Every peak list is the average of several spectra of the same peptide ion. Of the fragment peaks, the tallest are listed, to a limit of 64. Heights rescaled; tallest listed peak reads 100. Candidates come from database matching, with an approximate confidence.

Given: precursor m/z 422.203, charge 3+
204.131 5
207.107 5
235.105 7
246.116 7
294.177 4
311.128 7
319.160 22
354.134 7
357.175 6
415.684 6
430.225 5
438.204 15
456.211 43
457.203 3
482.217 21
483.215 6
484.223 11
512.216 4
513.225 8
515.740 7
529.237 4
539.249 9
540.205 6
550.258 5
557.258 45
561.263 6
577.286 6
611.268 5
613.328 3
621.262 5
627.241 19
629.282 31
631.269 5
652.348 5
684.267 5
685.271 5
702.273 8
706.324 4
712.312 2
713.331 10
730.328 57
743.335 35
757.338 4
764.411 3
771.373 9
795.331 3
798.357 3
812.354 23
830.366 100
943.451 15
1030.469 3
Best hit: FSSISWTHDGK
Reliability: 99%
Calculated mass: 1263.5884 Da
Backbone bonds with an ion: 8 of 10
Stretches of unproven order: F1-S2, G10-K11
Assigned peaks:
204.131 5 y2
207.107 5 a2
235.105 7 b2
246.116 7 n/a
294.177 4 n/a
311.128 7 n/a
319.160 22 y3
354.134 7 int THD
357.175 6 n/a
415.684 6 y7^2
430.225 5 n/a
438.204 15 y4-H2O
456.211 43 y4
457.203 3 n/a
482.217 21 n/a
483.215 6 n/a
484.223 11 n/a
512.216 4 int SWTH
513.225 8 n/a
515.740 7 y9^2
529.237 4 n/a
539.249 9 y5-H2O
540.205 6 int WTHD
550.258 5 y10-H2O^2
557.258 45 y5
561.263 6 n/a
577.286 6 n/a
611.268 5 n/a
613.328 3 n/a
621.262 5 n/a
627.241 19 n/a
629.282 31 n/a
631.269 5 n/a
652.348 5 n/a
684.267 5 n/a
685.271 5 n/a
702.273 8 n/a
706.324 4 n/a
712.312 2 n/a
713.331 10 n/a
730.328 57 n/a
743.335 35 y6
757.338 4 n/a
764.411 3 n/a
771.373 9 n/a
795.331 3 n/a
798.357 3 n/a
812.354 23 y7-H2O
830.366 100 y7
943.451 15 y8
1030.469 3 y9

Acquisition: The biological material was derived from Zea mays. Fragmented using CID.